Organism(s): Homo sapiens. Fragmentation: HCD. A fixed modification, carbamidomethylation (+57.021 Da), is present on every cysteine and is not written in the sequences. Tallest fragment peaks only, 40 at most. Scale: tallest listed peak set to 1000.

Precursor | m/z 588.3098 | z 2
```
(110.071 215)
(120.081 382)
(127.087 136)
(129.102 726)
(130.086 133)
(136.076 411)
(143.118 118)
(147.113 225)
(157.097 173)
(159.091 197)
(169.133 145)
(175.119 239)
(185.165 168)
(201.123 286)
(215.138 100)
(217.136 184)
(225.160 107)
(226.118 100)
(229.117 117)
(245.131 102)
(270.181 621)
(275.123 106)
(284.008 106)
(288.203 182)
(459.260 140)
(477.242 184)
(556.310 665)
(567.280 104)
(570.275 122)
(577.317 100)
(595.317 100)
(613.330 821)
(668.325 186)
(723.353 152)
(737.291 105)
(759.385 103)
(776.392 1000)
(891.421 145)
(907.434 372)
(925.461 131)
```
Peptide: (ac)-ILMYGPPGTGK
Reliability: 99%
Calculated mass: 1174.6056 Da | Precursor error: -0.5 ppm | Intensity explained: 47% | Bonds covered: 6 of 10 | Protein match: ATPase family AAA domain-containing protein 3A (ATAD3A, Q9NVI7) | Position in protein: 348-358
Peaks accounted for:
mz,ion
147.113,y1
459.260,y5
556.310,y6
613.330,y7
776.392,y8
907.434,y9
129.102,y1-H2O
130.086,y1-NH3
595.317,y7-H2O
136.076,immonium Y